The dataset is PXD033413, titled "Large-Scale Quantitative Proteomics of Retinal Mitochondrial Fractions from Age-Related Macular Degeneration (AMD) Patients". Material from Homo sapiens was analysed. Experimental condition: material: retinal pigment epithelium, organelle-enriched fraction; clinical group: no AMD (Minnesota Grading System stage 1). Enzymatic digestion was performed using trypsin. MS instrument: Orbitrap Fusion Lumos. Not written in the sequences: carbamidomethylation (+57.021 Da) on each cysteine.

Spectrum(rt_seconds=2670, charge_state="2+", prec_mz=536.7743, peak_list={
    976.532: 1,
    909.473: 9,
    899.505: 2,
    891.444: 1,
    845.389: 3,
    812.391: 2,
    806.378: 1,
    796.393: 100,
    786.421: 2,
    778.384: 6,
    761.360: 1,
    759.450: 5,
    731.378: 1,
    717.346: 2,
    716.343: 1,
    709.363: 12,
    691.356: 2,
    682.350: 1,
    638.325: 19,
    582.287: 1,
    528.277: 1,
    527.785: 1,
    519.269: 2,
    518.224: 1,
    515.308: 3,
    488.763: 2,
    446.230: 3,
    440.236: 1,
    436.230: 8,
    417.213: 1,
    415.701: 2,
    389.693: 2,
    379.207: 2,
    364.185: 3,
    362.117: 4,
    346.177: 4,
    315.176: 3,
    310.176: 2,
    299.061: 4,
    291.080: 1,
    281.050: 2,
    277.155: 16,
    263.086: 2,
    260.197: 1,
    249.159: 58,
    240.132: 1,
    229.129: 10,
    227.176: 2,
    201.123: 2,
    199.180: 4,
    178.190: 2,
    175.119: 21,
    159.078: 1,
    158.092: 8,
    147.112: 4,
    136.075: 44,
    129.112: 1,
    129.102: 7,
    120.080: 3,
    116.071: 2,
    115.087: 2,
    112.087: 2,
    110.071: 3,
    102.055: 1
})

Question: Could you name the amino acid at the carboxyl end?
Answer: R (arginine).

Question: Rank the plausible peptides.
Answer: YLSATTGFGR
Match confidence: 0.99

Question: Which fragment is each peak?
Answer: 112.087 Imm-R-NH3, 120.080 Imm-F, 129.112 Imm-R, 136.075 Imm-Y, 158.092 y1-NH3, 159.078 int SA, 175.119 y1, 201.123 int LS, 249.159 a2, 277.155 b2, 346.177 b3-H2O, 364.185 b3, 379.207 y3, 389.693 y8-H2O 2+, 417.213 b4-H2O, 436.230 y4, 519.269 y5-H2O, 638.325 y6, 691.356 y7-H2O, 709.363 y7, 778.384 y8-H2O, 796.393 y8, 909.473 y9